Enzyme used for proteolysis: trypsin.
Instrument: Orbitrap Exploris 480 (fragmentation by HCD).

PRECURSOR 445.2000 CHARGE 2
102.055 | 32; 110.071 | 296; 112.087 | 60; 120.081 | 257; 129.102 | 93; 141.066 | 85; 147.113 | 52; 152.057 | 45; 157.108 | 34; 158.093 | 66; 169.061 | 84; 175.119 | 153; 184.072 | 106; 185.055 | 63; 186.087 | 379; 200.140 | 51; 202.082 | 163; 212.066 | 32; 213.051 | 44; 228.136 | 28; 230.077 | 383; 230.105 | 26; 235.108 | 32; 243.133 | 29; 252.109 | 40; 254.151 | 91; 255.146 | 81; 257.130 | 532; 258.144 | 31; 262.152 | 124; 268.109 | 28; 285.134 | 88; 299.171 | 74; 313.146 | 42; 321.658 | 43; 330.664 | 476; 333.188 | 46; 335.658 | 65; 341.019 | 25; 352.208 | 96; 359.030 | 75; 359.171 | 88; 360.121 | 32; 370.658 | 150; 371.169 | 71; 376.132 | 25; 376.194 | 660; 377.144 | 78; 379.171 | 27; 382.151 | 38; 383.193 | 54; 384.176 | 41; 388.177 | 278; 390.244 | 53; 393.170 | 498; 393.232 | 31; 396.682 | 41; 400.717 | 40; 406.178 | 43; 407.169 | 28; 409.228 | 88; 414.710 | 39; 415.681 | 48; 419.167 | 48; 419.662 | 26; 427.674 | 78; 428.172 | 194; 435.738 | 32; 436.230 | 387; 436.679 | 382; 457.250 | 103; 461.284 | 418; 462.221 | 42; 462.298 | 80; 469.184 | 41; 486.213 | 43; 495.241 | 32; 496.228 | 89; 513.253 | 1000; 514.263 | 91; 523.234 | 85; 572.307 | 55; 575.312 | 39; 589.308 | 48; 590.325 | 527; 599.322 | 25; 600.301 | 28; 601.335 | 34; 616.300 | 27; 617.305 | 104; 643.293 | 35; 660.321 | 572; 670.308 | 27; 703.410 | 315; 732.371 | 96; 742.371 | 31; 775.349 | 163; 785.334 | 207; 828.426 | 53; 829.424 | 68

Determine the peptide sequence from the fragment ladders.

Charge 2+ and m/z 445.2000 put the neutral mass of the precursor at 888.385 Da.

y series read C-terminus first; origin at water plus a proton (19.018):
y1 175.119: +156.101 = R
y2 262.152: +87.033 = S
y3 376.194: +114.042 = N
y4 513.253: +137.059 = H
y5 660.321: +147.068 = F
y6 775.349: +115.028 = D
End of the y ladder to MH+: 114.04 = N

b ladder as read from the N-terminus, with a proton (1.007) as the base:
b2 230.077: +229.070 = a mass that would fit D + N
b3 377.144: +147.067 = F

Peptide matched to the spectrum: NDFHNSR, computed mass 888.384 Da.

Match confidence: 99%
Fragment annotation: imm(H) at 110.071; imm(R-17) at 112.087; imm(F) at 120.081; y1-18 at 157.108; y1-17 at 158.093; y1 at 175.119; a2 at 202.082; b2-18 at 212.066; b2-17 at 213.051; b2 at 230.077; int. HN at 252.109; y4^2 at 257.130; y2 at 262.152; int. FH at 285.134; y5-18^2 at 321.658; y5^2 at 330.664; y3-17 at 359.171; b3-17 at 360.121; y3 at 376.194; b3 at 377.144; y6-18^2 at 379.171; y6^2 at 388.177; int. FHNS at 486.213; y4-18 at 495.241; y4-17 at 496.228; y4 at 513.253; y5-17 at 643.293; y5 at 660.321; y6 at 775.349
Apparently also in the isolation window: ANLEASRK (2+), giving y1 at 147.113; b2 at 186.087; b3 at 299.171; y3 at 390.244; y4 at 461.284; y5 at 590.325; y6 at 703.410